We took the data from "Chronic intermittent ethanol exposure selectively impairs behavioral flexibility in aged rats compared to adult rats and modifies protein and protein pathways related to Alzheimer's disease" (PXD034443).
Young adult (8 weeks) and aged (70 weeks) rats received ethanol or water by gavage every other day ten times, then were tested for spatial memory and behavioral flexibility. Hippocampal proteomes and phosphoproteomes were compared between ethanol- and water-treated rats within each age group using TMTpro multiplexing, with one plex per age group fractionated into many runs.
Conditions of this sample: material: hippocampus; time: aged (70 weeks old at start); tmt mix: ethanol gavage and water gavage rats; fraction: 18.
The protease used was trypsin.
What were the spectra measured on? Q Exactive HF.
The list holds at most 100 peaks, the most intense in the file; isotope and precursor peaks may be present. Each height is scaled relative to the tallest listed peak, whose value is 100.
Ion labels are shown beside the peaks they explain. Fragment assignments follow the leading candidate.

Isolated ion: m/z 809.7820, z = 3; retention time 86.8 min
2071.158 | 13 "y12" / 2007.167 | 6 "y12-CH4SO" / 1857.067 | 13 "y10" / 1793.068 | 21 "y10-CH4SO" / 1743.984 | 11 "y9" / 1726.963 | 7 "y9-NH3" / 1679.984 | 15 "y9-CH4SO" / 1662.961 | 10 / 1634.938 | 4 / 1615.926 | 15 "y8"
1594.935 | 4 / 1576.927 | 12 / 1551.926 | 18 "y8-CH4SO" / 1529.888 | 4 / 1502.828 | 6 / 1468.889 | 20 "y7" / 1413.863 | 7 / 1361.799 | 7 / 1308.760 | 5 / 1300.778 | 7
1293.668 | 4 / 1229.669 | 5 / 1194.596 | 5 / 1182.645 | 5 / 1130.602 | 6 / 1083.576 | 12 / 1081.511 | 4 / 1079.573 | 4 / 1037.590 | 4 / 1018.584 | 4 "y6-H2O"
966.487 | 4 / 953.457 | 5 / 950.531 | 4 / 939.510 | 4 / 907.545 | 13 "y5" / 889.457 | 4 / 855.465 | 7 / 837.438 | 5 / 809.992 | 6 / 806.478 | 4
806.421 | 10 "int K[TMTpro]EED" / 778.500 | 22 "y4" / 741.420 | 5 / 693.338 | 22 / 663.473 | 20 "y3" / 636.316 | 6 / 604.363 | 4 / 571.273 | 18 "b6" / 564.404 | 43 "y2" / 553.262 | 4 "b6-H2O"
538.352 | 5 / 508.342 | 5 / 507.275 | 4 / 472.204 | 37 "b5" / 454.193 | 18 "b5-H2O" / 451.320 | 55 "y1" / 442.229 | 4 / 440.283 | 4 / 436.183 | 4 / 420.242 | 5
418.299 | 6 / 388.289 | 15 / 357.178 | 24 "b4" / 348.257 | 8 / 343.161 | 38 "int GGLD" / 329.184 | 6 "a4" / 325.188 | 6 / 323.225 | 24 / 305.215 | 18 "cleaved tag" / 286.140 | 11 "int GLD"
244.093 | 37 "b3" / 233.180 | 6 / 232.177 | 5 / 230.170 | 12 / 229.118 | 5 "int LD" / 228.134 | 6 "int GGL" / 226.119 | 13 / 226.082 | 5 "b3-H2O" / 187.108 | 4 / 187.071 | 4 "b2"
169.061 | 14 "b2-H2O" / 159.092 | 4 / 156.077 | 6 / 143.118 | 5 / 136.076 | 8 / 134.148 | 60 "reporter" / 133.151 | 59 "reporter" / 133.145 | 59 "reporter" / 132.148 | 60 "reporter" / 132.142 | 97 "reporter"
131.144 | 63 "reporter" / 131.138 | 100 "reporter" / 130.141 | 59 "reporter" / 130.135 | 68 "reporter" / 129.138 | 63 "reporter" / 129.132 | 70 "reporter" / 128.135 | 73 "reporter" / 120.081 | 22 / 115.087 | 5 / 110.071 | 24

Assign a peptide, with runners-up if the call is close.
[Acetyl]-SGGLDVLQM[Oxidation]K[TMTpro]EEDVLK[TMTpro] (almost certain, 99%)

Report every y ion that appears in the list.
y1, y2, y3, y4, y5, y7, y8, y9, y10 and y12.

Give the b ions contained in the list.
b2, b3, b4, b5 and b6.